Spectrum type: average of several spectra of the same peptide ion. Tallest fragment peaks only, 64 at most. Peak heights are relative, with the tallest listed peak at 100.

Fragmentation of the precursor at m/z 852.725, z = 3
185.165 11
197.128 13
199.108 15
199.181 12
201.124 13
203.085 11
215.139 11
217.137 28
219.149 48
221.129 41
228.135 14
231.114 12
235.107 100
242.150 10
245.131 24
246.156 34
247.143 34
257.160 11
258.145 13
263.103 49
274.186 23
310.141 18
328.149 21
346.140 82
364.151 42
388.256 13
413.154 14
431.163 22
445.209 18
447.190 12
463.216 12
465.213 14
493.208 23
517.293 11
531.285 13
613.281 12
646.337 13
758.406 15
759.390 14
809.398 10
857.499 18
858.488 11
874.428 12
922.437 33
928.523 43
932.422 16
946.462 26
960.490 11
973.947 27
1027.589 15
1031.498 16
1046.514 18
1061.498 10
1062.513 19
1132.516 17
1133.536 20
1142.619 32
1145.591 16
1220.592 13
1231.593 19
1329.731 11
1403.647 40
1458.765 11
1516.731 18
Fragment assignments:
  388.256 y3
  517.293 y4
  646.337 y5
  809.398 y6
  946.462 y7
  1061.498 y8
  1132.516 y9
  1231.593 y10
  1403.647 y12
  1516.731 y13
  922.437 y16 2+
  973.947 y17 2+
  263.103 b2
  364.151 b3
  257.160 y2-H2O
  258.145 y2-NH3
  346.140 b3-H2O
  493.208 b4-H2O
  235.107 a2
  199.108 int(PT)
  203.085 int(VC)
  219.149 int(FV-CO)
  242.150 int(LQ)
  247.143 int(FV)
  310.141 int(PTE-H2O)
  328.149 int(PTE)
  431.163 int(CPTE)
  613.281 int(PTELGD)
  1133.536 y9 isotope
Top candidate: DFTFVCPTELGDVADHYEELQK (99%)
PTMs: none
Molecular formula: C114H166N26O39S
Calculated monoisotopic mass: 2555.1526 Da
Backbone bonds with an ion: 14 of 21
Protein's organism: Escherichia coli

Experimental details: Sample origin: Escherichia coli. Note that fragmentation was by HCD.